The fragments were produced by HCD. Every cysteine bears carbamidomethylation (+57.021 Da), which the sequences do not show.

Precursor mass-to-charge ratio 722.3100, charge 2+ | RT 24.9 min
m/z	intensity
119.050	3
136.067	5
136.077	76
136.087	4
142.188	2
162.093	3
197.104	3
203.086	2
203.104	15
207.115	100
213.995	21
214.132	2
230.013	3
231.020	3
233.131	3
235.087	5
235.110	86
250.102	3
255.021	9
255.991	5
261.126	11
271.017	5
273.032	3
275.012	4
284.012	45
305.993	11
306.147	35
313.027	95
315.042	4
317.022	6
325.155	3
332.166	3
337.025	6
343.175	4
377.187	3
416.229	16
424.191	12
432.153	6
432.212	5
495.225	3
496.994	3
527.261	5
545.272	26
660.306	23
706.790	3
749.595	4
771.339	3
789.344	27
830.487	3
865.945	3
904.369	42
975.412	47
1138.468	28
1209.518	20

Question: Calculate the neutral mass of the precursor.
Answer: By the relation M = (m/z − 1.00728) × 2, M is 1442.605 Da.

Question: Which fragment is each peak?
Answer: 203.104: y2 +PS, 416.229: y4 +GR, 545.272: y5 +E, 660.306: y6 +D, 789.344: y7 +E, 904.369: y8 +D, 975.412: y9 +A, 1138.468: y10 +Y, 1209.518: y11 +A, 235.110: b2 +AY, 306.147: b3 +A, 527.261: y5-H2O, 771.339: y7-H2O, 207.115: a2, 214.132: int GR, 343.175: int EGR, 136.077: immonium Y

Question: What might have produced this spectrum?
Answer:
- AYAYADEDEGRPS 99%

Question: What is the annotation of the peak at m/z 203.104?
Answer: Assignment for m/z 203.104: y2, i.e. the last 2 residues (PS), charge 1+.

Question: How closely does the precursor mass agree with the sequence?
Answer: theoretical_mz=722.3048; error=+7.2 ppm.

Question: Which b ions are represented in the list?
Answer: b2 and b3.

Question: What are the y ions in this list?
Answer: y2, y4, y5, y6, y7, y8, y9, y10 and y11.